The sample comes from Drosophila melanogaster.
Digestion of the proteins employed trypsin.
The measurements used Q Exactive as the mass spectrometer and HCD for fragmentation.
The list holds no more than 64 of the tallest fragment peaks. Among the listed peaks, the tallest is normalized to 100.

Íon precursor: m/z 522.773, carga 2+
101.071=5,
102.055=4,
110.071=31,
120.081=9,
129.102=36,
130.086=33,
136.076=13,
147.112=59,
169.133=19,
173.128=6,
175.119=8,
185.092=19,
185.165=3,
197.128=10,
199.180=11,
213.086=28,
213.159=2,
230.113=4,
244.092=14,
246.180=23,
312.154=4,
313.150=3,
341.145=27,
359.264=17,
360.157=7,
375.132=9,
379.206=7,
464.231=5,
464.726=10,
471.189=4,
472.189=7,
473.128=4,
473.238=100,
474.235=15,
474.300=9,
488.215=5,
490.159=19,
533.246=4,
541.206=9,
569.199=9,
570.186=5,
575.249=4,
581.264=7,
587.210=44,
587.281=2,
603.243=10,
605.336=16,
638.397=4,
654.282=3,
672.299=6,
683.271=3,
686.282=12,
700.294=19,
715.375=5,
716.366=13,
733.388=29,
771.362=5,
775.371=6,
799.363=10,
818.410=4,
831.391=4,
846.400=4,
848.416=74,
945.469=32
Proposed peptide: VPDQMDIVK
Estimated confidence: firm, 99%
Other contenders: none close
PTMs: none | Elemental formula: C45H77N11O15S | Bond coverage: 7 of 8 | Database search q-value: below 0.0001 | Protein: Small ribosomal subunit protein eS19A (RpS19a, P39018) | Residues: 30-38 | Taxon: Drosophila melanogaster | Stretches of unproven order: M5-D6
Fragment annotation: 101.071 Q immonium, 129.102 y1-H2O, 130.086 y1-NH3, 147.112 y1, 169.133 a2, 185.092 PD-CO internal, 185.165 IV-CO internal, 197.128 b2, 213.086 PD internal, 213.159 IV internal, 244.092 DQ internal, 246.180 y2, 312.154 b3, 341.145 PDQ internal, 359.264 y3, 360.157 MDI internal, 375.132 DQM internal, 464.231 y8-H2O++, 464.726 y8-NH3++, 473.238 y8++, 488.215 QMDI internal, 490.159 DQMD internal, 587.210 PDQMD internal, 605.336 y5, 686.282 b6, 700.294 PDQMDI internal, 715.375 y6-H2O, 716.366 y6-NH3, 733.388 y6, 799.363 b7, 831.391 y7-NH3, 848.416 y7, 945.469 y8